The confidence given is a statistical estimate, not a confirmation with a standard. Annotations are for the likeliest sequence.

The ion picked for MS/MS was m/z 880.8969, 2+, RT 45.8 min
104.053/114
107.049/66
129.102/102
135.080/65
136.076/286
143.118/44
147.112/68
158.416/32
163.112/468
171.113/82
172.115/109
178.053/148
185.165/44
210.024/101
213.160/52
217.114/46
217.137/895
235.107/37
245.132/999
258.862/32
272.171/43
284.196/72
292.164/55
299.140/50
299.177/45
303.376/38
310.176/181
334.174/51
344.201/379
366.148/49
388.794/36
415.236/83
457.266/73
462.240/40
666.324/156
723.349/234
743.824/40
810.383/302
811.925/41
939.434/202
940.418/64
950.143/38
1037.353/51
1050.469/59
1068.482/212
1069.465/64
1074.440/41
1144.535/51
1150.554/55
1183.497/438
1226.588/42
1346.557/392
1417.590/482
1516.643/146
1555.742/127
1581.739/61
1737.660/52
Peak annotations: 147.112: y_1 | 310.176: y_2 | 666.324: y_5 | 723.349: y_6 | 810.383: y_7 | 939.434: y_8 | 1068.482: y_9 | 1183.497: y_10 | 129.102: y_1-H2O | 292.164: y_2-H2O | 1050.469: y_9-H2O | 284.196: LVA internal | 104.053: Imm-M | 136.076: Imm-Y
Best match: M(+15.99)LVAFDEESGPC(+57.02)VYK
Confidence: 0.99
Mods: oxidation on M1 and carbamidomethylation on C12 | Formula: C77H117N17O26S2 | Theoretical neutral mass: 1759.7797 Da | Error: -0.3 ppm | Intensity explained: 30% | Bonds covered: 8 of 14 | Order not fixed by the main ion series: M1-F5, P11-V13

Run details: Proteolytic enzyme: trypsin. Instrument and fragmentation method: Q Exactive, HCD.